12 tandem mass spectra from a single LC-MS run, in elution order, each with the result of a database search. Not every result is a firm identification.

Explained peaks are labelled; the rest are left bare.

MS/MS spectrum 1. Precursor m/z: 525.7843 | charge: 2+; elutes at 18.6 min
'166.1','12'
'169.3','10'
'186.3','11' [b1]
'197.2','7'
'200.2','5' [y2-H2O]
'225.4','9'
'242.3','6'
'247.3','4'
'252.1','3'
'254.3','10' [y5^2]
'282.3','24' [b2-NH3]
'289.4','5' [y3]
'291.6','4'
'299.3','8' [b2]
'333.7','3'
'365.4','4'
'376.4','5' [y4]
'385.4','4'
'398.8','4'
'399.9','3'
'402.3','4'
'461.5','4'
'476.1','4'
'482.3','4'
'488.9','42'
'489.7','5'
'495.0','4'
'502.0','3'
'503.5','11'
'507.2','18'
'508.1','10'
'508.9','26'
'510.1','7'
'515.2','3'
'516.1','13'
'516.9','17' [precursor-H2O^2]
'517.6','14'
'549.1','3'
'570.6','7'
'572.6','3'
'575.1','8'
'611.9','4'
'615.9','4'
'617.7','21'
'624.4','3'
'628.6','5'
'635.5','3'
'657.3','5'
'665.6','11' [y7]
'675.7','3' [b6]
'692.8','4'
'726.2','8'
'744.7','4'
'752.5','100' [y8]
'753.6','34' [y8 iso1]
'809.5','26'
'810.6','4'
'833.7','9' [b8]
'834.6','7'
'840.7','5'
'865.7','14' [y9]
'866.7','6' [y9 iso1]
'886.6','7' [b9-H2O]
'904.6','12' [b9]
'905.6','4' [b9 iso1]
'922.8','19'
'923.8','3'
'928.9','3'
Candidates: {"[Carbamidomethyl]-KLSSAMSAAK": "low, 40%", "K[Carbamidomethyl]LSSAMSAAK": "very low, 35%", "something else": "very low, 25%"}
The doubt is over which residue is modified.
Precursor neutral mass: 1049.554 Da

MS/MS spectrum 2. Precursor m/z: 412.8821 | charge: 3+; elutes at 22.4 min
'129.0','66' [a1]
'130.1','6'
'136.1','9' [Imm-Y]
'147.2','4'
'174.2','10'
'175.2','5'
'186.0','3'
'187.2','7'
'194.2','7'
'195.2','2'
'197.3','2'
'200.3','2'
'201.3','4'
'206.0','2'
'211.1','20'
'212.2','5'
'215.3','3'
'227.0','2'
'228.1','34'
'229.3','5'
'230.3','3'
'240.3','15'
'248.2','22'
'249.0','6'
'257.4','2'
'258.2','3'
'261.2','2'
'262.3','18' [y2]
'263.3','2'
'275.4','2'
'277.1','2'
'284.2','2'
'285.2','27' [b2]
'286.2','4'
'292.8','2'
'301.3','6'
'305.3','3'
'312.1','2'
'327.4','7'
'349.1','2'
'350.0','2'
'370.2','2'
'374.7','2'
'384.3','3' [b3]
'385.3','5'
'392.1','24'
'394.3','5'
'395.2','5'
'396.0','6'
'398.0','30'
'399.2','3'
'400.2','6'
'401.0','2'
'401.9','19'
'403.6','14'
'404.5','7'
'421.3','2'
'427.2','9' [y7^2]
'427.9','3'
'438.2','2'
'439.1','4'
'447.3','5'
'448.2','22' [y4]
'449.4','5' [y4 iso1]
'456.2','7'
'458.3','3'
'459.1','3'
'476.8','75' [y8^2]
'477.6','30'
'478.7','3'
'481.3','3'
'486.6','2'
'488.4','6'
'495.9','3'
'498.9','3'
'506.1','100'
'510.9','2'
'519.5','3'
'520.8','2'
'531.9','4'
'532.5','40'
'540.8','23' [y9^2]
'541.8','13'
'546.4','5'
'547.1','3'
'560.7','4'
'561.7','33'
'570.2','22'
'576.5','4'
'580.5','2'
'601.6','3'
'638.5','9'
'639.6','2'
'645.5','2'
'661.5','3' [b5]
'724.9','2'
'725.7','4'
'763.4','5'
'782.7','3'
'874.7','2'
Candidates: {"[Carbamidomethyl]-VQVNYKGESR": "fairly high, 85%", "something else": "very low, 15%"}
Bonds covered: 6 of 9 | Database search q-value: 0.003 | Precursor neutral mass: 1235.624 Da | Stretches of unproven order: N4-Y5, G7-E8, S9-R10

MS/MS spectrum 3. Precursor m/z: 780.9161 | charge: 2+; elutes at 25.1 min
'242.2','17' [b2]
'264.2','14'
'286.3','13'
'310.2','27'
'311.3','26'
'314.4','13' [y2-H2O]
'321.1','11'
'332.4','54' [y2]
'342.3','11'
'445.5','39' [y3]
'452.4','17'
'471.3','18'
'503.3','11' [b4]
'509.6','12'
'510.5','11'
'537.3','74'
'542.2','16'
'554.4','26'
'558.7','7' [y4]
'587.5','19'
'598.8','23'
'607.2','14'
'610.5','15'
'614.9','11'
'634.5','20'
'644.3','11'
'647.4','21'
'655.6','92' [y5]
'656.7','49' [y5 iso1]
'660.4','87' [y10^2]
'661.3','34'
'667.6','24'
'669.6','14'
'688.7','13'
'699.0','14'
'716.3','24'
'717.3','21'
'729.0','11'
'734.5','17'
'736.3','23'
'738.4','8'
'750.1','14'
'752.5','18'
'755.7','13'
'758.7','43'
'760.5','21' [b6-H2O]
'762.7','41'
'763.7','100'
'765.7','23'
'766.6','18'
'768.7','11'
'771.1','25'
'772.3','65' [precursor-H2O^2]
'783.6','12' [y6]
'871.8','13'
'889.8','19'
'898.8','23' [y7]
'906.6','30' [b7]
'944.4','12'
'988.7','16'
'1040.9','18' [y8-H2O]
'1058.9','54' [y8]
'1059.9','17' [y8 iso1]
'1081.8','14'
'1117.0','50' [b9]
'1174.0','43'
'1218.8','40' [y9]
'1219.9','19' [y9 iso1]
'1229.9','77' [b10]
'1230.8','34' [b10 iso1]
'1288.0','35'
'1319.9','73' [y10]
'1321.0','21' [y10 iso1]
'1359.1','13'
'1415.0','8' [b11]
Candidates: {"LQTC[Carbamidomethyl]C[Carbamidomethyl]DKPLLK[Carbamidomethyl]K": "fairly high, 85%", "something else": "very low, 15%"}
Bonds covered: 10 of 11 | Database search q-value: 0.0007 | Precursor neutral mass: 1559.818 Da | Stretches of unproven order: L1-Q2

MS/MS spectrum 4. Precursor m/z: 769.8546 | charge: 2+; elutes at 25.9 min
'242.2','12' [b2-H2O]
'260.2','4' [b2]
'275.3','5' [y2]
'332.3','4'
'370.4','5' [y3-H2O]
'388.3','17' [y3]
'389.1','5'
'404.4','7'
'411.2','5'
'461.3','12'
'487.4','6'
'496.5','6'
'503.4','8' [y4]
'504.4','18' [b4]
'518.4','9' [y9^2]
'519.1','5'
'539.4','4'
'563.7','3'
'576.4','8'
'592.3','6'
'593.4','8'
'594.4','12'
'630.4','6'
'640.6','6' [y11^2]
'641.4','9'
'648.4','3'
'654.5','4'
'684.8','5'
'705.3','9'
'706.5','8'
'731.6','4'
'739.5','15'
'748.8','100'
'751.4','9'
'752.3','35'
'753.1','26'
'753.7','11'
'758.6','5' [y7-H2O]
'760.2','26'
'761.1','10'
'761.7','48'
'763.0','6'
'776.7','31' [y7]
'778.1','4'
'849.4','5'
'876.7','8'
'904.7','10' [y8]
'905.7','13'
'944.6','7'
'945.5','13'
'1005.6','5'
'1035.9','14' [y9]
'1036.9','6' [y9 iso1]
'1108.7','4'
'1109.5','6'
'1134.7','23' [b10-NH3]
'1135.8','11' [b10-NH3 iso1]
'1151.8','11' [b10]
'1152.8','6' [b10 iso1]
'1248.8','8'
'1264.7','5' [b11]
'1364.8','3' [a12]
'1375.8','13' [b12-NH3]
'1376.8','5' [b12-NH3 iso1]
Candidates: {"[Carbamyl]-SEEDMKGSEDLKK": "fairly high, 85%", "something else": "very low, 15%"}
Bonds covered: 7 of 12 | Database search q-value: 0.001 | Precursor neutral mass: 1537.695 Da | Stretches of unproven order: S1-E2, E3-D4, G7-E9

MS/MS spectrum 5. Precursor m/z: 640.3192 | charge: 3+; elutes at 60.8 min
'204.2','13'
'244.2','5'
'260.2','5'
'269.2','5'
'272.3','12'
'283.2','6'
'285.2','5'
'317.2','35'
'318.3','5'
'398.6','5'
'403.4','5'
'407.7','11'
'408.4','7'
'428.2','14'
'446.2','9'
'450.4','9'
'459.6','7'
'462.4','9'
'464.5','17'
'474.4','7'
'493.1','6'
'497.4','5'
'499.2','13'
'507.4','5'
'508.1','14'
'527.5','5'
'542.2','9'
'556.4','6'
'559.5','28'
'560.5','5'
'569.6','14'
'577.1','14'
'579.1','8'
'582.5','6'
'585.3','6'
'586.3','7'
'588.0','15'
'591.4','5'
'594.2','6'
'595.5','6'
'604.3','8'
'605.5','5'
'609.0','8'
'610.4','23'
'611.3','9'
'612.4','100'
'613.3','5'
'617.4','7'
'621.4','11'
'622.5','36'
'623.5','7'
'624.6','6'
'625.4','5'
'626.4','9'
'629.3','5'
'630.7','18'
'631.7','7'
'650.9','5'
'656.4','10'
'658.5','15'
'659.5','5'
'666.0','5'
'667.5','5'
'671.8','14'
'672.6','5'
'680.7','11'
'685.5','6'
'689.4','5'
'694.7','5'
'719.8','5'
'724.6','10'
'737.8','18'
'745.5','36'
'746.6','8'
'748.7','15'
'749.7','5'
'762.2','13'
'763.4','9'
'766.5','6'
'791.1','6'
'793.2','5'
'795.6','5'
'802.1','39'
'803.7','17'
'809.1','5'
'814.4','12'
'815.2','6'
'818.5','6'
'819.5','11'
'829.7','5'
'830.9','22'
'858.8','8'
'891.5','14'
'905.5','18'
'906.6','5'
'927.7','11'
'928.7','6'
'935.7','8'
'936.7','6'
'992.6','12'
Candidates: not identified
Precursor neutral mass: 1917.936 Da

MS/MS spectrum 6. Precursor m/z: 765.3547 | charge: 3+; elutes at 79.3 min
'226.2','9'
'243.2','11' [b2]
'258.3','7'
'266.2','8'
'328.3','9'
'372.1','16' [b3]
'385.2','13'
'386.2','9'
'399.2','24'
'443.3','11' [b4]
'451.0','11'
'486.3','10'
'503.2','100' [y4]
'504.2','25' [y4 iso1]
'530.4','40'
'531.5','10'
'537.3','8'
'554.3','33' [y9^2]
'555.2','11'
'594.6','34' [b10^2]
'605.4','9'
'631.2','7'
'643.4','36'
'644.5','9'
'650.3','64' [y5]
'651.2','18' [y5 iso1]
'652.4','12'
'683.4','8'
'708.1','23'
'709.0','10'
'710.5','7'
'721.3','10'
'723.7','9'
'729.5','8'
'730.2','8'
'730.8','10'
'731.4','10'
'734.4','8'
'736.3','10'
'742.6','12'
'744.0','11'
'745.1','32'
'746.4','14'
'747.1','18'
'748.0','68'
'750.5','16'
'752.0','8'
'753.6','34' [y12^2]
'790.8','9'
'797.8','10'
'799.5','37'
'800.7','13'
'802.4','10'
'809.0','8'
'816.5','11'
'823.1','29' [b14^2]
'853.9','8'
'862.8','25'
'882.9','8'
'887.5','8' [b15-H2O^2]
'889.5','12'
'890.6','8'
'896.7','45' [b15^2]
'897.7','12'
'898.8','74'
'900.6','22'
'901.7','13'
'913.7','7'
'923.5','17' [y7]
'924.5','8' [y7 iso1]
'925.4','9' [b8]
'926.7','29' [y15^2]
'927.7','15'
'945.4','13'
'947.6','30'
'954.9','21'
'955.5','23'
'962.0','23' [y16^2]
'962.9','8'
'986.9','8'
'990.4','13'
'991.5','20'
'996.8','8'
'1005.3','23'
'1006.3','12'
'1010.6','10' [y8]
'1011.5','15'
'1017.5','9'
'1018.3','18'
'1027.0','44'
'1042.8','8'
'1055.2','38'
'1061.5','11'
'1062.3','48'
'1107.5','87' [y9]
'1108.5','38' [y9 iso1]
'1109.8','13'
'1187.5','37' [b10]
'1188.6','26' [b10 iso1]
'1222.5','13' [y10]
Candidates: {"[Carbamidomethyl]-GKEAPFTHFDPSC[Carbamidomethyl]LFPAC[Carbamidomethyl]R": "low, 45%", "GK[Carbamidomethyl]EAPFTHFDPSC[Carbamidomethyl]LFPAC[Carbamidomethyl]R": "very low, 20%", "GKEAPFTH[Carbamidomethyl]FDPSC[Carbamidomethyl]LFPAC[Carbamidomethyl]R": "very low, 5%", "something else": "very low, 30%"}
The doubt is over which residue is modified.
Precursor neutral mass: 2293.042 Da

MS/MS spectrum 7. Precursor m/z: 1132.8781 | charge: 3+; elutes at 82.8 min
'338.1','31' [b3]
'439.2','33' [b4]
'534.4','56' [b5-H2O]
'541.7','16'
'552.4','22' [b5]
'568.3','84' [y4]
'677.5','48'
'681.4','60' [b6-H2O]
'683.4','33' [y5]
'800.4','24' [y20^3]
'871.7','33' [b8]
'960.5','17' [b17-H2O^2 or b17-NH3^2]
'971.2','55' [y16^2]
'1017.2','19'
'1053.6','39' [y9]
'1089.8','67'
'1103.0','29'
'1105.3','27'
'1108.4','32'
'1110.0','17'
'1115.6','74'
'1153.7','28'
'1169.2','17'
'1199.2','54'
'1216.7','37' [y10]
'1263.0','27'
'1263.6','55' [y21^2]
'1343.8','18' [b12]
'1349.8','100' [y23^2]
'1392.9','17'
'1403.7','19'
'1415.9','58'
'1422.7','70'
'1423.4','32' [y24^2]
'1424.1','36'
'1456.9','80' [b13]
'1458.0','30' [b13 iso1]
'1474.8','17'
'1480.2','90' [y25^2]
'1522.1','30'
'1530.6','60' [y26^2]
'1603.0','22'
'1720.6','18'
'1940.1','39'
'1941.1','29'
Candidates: {"SLHTLFGDKLC[Carbamidomethyl]AIPNLREN[Deamidated]YGELADC[Carbamidomethyl]C[Carbamidomethyl]TK": "low, 60%", "SLHTLFGDKLC[Carbamidomethyl]AIPN[Deamidated]LRENYGELADC[Carbamidomethyl]C[Carbamidomethyl]TK": "very low, 25%", "something else": "very low, 15%"}
The doubt is over which residue is modified.
Precursor neutral mass: 3395.612 Da

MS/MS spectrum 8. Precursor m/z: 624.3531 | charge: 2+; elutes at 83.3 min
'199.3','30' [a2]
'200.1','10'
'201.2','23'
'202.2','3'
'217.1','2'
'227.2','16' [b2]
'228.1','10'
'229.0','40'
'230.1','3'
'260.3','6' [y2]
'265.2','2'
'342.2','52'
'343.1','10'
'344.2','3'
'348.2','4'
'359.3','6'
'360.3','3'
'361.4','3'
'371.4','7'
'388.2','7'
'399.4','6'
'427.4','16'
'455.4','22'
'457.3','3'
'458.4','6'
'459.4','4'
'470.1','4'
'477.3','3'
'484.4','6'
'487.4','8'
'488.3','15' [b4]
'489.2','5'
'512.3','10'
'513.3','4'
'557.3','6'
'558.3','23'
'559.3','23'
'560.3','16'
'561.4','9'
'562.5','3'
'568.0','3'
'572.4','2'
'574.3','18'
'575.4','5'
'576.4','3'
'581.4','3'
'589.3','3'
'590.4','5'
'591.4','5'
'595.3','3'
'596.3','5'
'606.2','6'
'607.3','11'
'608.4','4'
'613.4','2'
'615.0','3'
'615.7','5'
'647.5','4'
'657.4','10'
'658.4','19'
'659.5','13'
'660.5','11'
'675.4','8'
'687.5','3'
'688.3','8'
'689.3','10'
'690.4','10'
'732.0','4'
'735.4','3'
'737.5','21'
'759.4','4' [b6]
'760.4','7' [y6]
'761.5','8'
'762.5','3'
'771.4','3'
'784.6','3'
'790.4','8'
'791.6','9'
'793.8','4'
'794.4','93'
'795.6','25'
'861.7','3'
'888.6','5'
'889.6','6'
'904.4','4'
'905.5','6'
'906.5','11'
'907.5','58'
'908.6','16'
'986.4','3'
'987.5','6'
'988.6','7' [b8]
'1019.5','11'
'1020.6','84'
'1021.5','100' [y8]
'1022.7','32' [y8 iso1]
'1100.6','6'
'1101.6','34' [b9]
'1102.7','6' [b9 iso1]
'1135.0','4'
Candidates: {"LLFND[Carbamidomethyl]VQTLK": "fairly high, 85%", "something else": "very low, 15%"}
Bonds covered: 5 of 9 | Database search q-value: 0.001 | Precursor neutral mass: 1246.692 Da | Stretches of unproven order: F3-N4, D5-V6, Q7-T8

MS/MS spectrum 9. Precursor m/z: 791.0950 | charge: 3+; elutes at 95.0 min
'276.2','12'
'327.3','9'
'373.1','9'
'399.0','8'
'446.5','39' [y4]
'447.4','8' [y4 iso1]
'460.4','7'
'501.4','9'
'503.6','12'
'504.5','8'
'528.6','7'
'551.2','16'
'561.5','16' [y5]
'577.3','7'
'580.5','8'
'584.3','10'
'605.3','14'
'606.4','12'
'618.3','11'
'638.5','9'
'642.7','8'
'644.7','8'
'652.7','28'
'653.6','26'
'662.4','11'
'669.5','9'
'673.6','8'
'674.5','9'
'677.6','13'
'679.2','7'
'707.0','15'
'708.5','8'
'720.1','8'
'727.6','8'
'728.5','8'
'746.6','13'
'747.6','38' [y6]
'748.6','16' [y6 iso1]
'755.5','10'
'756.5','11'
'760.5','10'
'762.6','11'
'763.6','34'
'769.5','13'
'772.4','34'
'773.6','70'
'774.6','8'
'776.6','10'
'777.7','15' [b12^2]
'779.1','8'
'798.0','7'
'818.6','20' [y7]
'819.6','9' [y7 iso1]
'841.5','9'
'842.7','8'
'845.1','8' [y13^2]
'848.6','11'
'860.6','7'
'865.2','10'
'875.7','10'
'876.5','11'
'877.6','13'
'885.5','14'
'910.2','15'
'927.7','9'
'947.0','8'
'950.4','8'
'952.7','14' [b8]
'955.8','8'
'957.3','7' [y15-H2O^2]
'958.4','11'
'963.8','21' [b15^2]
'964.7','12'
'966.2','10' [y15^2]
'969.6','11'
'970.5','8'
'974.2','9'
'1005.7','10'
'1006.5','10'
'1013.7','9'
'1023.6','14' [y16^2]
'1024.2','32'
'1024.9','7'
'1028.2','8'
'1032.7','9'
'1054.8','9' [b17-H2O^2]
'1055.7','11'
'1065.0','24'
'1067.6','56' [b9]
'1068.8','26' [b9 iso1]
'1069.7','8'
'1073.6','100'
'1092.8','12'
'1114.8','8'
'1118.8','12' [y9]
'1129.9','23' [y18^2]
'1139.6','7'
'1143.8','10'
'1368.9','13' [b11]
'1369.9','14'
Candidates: {"ILVDLERLDWDK[Carbamidomethyl]AWDVTVK": "low, 60%", "ILVDLERLDWD[Carbamidomethyl]KAWDVTVK": "very low, 10%", "something else": "very low, 30%"}
The doubt is over which residue is modified.
Precursor neutral mass: 2370.263 Da

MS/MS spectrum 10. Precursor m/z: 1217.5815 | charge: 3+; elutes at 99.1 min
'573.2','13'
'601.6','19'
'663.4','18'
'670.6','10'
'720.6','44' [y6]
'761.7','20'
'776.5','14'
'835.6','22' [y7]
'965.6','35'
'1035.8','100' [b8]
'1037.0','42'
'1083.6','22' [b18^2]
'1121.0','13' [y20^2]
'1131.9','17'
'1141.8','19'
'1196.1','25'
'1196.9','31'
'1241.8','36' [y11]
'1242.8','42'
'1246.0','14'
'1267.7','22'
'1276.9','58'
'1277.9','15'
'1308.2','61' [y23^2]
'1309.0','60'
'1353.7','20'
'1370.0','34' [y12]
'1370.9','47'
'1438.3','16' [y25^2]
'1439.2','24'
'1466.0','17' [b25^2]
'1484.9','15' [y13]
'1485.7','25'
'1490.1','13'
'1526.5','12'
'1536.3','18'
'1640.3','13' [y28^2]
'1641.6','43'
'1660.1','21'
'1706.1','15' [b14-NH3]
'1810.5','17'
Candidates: {"KIEFEQFLPM[Oxidation]MQAISNNKDQGGYEDFVEGLR with an M+1 precursor": "medium, 65%", "KIEFEQFLPM[Oxidation]MQAISNNKDQ[Deamidated]GGYEDFVEGLR": "very low, 10%", "something else": "very low, 25%"}
Precursor neutral mass: 3649.723 Da (M+1 peak)

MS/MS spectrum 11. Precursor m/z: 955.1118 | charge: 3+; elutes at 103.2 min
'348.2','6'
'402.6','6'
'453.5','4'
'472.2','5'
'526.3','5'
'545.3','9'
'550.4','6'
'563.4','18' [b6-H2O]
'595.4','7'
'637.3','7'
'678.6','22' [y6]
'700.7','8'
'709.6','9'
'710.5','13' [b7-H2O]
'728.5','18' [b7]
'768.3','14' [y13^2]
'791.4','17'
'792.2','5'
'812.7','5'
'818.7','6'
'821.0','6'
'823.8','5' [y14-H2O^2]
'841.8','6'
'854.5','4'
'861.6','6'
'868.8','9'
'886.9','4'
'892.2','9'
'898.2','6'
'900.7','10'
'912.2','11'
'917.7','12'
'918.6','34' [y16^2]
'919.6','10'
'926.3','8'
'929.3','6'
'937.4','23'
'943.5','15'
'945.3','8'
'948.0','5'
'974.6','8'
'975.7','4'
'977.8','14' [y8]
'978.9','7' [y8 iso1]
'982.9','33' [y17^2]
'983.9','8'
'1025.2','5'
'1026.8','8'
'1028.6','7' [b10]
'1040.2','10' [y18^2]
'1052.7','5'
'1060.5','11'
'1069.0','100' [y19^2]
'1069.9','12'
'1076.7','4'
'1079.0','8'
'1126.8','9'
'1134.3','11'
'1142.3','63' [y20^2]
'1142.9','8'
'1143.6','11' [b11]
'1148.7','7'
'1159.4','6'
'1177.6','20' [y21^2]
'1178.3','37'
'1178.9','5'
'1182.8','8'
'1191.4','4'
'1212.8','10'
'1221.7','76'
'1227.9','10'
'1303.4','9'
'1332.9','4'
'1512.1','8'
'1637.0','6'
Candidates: {"DGSYSAFGDQN[Deamidated]GEREGNTWLTAFVLK": "medium, 75%", "DGSYSAFGDQNGEREGN[Deamidated]TWLTAFVLK": "very low, 10%", "DGSYSAFGDQ[Deamidated]NGEREGNTWLTAFVLK": "very low, 5%"}
The doubt is over which residue is modified.
Precursor neutral mass: 2862.314 Da

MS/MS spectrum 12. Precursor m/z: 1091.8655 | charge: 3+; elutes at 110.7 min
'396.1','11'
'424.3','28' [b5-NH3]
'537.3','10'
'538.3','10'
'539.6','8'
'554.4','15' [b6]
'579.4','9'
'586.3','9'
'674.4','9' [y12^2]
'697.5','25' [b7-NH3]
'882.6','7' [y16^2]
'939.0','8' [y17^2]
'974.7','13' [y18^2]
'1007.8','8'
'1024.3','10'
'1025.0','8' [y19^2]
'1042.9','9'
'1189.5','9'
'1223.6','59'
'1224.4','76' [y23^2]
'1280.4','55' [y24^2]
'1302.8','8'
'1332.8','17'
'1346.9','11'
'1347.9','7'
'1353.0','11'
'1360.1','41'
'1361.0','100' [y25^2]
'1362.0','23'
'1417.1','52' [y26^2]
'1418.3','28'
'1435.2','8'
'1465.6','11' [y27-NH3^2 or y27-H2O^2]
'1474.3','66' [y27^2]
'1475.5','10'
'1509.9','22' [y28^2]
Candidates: {"AAIANLC[Carbamidomethyl]IGDLITAIDGEDTSSMTHLEAQN[Deamidated]K": "low, 50%", "AAIANLC[Carbamidomethyl]IGDLITAIDGEDTSSMTHLEAQ[Deamidated]NK": "very low, 25%", "AAIANLC[Carbamidomethyl]IGDLITAIDGEDTSSMTHLEAQNK with an M+1 precursor": "very low, 5%", "something else": "very low, 20%"}
Precursor neutral mass: 3272.575 Da

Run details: Sample source (organism): Mus musculus. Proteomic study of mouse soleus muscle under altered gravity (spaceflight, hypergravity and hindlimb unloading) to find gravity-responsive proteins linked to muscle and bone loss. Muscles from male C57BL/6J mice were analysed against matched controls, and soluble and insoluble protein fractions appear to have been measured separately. Enzyme: trypsin. MS/MS on LTQ Orbitrap Elite, fragmentation by CID. Expect fragment mass errors of up to 0.5 m/z.